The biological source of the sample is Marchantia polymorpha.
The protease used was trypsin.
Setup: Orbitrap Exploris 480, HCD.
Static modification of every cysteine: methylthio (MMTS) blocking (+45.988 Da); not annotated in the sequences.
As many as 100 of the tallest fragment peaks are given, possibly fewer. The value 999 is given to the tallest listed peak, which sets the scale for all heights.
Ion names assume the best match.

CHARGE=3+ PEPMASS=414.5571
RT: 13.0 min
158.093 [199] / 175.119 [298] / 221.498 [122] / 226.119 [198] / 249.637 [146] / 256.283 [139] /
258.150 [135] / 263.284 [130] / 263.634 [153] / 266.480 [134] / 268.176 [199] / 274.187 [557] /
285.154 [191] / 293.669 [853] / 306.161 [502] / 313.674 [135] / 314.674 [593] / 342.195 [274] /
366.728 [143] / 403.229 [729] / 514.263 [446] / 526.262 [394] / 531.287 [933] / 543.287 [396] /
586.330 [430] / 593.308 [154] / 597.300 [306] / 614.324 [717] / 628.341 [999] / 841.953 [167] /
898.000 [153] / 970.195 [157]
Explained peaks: 175.119 y1 +R, 274.187 y2 +V, 403.229 y3 +E, 531.287 y4 +Q, 628.341 y5 +P, 314.674 y5++, 543.287 b4, 614.324 b5 +A, 158.093 y1-NH3, 514.263 y4-NH3, 306.161 y5-NH3++, 268.176 b2-NH3, 526.262 b4-NH3, 263.634 b4-NH3++, 597.300 b5-NH3, 586.330 a5, 226.119 PQ internal
Putative peptide: KREEAPQEVR (99%)
Modifications: none | Precursor mass error: -2.4 ppm | Share of listed intensity explained: 73% | Bonds covered: 6 of 9 | Observed mass: 1240.649 Da | Order not shown by the fragments: K1-E4